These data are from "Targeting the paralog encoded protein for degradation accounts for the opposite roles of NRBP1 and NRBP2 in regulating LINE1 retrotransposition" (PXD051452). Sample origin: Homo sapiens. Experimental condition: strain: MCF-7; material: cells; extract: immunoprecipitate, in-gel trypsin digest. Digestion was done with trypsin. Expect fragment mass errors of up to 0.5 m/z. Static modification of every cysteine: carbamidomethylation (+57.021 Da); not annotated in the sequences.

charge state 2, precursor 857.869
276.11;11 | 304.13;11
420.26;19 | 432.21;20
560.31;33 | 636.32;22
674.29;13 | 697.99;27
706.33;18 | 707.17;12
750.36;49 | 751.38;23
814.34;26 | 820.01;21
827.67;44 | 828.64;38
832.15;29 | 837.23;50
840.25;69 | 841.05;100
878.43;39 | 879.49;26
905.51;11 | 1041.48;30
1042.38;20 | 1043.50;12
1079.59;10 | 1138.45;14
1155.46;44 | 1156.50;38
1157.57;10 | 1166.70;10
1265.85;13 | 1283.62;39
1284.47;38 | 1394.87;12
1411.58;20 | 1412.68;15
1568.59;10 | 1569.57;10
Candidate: [Delta:H(2)C(2)]-NYQQNYQNSESGEK
Probability correct: 0.85
Not ruled out: something else, 0.15
Mods: an acetaldehyde adduct on the N-terminus
Calculated monoisotopic mass: 1713.7231 Da
Matched intensity: 59%
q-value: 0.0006
Source protein: Y-box-binding protein 1 (YBX1, P67809)
Protein positions: 157-170
Protein's organism: Homo sapiens
Fragment annotation:
276.11;11 y2 or a2 | 304.13;11 b2
420.26;19 y4 | 432.21;20 b3
560.31;33 b4 | 636.32;22 y6
674.29;13 b5 | 697.99;27 unassigned
706.33;18 y12^2 | 707.17;12 unassigned
750.36;49 y7 | 751.38;23 y7 13C
814.34;26 unassigned | 820.01;21 unassigned
827.67;44 unassigned | 828.64;38 unassigned
832.15;29 unassigned | 837.23;50 b6
840.25;69 unassigned | 841.05;100 unassigned
878.43;39 y8 | 879.49;26 y8 13C
905.51;11 unassigned | 1041.48;30 y9
1042.38;20 y9 13C | 1043.50;12 unassigned
1079.59;10 b8 | 1138.45;14 y10-17
1155.46;44 y10 | 1156.50;38 y10 13C
1157.57;10 unassigned | 1166.70;10 unassigned
1265.85;13 unassigned | 1283.62;39 y11
1284.47;38 y11 13C | 1394.87;12 unassigned
1411.58;20 y12 | 1412.68;15 y12 13C
1568.59;10 b13 | 1569.57;10 b13 13C